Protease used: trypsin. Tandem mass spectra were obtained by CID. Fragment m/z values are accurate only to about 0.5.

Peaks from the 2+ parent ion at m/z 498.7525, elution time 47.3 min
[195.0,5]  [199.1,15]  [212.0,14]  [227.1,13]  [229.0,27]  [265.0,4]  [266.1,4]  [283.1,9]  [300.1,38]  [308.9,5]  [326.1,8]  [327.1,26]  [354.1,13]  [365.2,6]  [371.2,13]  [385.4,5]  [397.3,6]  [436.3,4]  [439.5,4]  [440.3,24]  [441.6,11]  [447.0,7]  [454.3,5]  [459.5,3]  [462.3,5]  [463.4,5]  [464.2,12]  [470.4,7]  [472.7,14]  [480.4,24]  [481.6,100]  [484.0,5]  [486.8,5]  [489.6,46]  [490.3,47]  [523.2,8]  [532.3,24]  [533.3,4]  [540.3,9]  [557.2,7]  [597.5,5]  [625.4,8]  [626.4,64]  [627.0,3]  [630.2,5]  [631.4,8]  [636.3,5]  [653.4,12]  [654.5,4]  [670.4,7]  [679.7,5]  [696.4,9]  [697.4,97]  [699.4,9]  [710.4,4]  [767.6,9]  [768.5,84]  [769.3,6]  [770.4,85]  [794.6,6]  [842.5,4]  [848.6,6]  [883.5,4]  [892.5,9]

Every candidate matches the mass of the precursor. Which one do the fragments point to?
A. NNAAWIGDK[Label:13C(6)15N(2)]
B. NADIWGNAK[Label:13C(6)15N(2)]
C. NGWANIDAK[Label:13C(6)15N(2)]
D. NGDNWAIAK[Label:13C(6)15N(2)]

Option: A; peptide: NNAAWIGDK[Label:13C(6)15N(2)]. Matched b and y ions stand at 12 for A, 5 for B, 3 for C and 3 for D.

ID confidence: secure, 99%
Peak identities: 327.1 y3, 440.3 y4, 626.4 y5, 697.4 y6, 768.5 y7, 229.0 b2, 300.1 b3, 371.2 b4, 557.2 b5, 670.4 b6, 842.5 b8, 212.0 b2-NH3, 283.1 b3-NH3, 354.1 b4-NH3, 540.3 b5-NH3, 653.4 b6-NH3, 710.4 b7-NH3, 699.4 a7, 489.6 parent-H2O++, 654.5 b6-NH3 M+1, 769.3 y7 M+1